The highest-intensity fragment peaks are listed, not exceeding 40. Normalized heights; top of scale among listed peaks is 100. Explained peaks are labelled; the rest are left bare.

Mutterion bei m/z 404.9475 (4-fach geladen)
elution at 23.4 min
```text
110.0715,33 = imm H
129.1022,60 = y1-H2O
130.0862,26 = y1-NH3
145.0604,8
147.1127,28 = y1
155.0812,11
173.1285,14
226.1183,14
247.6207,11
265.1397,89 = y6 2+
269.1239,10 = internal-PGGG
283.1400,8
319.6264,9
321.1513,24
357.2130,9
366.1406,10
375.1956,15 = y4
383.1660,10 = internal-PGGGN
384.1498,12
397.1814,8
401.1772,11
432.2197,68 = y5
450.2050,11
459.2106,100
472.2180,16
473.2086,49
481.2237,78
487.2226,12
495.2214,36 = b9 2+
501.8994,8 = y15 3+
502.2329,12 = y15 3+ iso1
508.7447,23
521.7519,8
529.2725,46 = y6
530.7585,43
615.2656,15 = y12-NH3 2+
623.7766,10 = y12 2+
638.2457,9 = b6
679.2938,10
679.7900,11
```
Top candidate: IGSLDNITHVPGGGNK and a calcium ion in place of two protons (+37.947 Da), position not fixed by the fragments
Certainty: 90%
Alternatives: none

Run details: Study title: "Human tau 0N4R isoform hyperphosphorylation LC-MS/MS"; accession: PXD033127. Origin (species): Homo sapiens. Conditions of this sample: material: recombinant tau 0N4R protein; genotype: wild type tau; treatment: PKA then GSK-3beta phosphorylation. The digestion used trypsin. The instrument in this experiment was Q Exactive.